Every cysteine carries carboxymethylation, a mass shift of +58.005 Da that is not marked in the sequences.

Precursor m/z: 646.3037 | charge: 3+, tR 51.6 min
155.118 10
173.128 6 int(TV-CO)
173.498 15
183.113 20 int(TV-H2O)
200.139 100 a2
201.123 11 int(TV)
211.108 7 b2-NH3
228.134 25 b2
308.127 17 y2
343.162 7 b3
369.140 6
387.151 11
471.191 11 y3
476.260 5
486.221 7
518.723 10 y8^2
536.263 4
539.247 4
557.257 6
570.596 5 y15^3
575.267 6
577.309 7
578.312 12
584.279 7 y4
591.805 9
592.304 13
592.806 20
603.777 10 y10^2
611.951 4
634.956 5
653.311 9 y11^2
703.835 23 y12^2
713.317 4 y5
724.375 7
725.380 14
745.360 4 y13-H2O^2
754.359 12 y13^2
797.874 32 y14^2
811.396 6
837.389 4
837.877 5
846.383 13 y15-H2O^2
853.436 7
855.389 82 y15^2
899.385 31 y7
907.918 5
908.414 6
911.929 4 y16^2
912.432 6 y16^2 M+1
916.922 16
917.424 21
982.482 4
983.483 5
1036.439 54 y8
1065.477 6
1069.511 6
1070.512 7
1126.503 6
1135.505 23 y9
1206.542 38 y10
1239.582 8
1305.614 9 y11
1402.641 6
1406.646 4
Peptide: NLDSTTVAVHGEEIYCK - 99%
PTMs: only the fixed ones | Formula: C82H129N21O31S | Calculated mass: 1935.8884 Da | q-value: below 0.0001 | Neutral mass: 1935.889 Da

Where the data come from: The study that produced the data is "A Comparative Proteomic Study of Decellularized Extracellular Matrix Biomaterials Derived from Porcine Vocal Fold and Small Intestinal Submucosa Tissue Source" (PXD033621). The biological material was derived from Sus scrofa. The sample: material: vocal fold; treatment: decellularized. Proteins were proteolysed with trypsin. For these measurements the instrument was Orbitrap Fusion.